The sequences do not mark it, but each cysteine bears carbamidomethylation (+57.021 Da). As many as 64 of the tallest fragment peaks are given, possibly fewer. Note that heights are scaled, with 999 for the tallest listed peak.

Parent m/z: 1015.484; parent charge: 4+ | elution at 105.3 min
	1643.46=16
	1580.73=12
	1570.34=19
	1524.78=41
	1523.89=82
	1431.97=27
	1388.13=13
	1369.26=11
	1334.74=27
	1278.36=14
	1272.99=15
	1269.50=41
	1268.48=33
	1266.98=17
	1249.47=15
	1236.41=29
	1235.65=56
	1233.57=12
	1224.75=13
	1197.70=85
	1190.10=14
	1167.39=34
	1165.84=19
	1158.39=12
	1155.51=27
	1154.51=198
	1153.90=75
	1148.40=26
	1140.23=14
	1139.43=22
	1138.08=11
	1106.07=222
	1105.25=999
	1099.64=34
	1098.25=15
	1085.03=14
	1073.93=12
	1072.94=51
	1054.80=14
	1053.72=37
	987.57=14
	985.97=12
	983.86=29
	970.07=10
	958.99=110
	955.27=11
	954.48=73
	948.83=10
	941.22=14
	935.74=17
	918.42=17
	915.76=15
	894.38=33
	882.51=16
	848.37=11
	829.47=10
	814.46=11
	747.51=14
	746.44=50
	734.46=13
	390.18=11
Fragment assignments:
y10: 1167.39
y22 2+: 1268.48
y26 3+: 983.86
y29 3+: 1072.94
y30 3+: 1105.25
y33 3+: 1235.65
b6: 746.44
b11 or y20 2+: 1197.70
b6 M+1: 747.51
Suggested sequence: LLQDEFPGIPSPLDAAVECHRGECQAEGVLFFQGDR picked at isotope +1 (doubtful, 25%); LLQDEFPGIPSPLDAAVECHRGECQ[Deamidated]AEGVLFFQGDR (doubtful, 5%)
Precursor neutral mass: 4057.907 Da (M+1 peak)

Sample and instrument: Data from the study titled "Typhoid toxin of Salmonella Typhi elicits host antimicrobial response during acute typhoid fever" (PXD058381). Origin (species): Homo sapiens. Sample details: material: blood plasma, immunodepleted of 14 abundant proteins. Enzymatic digestion was performed using trypsin. Acquired on LTQ Orbitrap Elite with CID. Fragments were measured at unit resolution, so match them within 0.5 m/z.